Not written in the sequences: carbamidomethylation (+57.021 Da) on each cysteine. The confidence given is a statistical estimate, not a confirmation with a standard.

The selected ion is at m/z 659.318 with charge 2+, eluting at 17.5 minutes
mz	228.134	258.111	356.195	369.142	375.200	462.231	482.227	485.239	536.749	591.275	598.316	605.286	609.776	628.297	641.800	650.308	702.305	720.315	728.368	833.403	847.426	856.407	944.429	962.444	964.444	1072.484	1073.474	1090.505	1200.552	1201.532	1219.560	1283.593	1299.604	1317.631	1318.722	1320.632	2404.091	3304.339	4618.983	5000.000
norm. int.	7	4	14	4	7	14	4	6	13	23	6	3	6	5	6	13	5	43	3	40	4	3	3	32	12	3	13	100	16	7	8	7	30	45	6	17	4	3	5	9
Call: VQQELEESAER, 99%
Modified residues: none | Calculated mass: 1316.6208 Da | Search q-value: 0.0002 | Residues the ladder does not order: V1-Q2, A9-R11
Peak labels: y9 1090.505 | precursor 1317.631 | y6 720.315 | y7 833.403 | y8 962.444 | y5 591.275 | y10-H2O 1200.552 | y4 462.231 | b3 356.195 | y9-H2O²⁺ 536.749 | y9-NH3 1073.474 | precursor-H2O²⁺ 650.308 | y3 375.200 | y10-NH3 1201.532 | b2 228.134 | b5 598.316 | b4 485.239 | y6-H2O 702.305 | internal QE 258.111 | y9-H2O 1072.484 | y8-H2O 944.429 | b7 856.407

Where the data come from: The sample comes from Adineta vaga. The protease here was trypsin. Instrument: timsTOF Pro.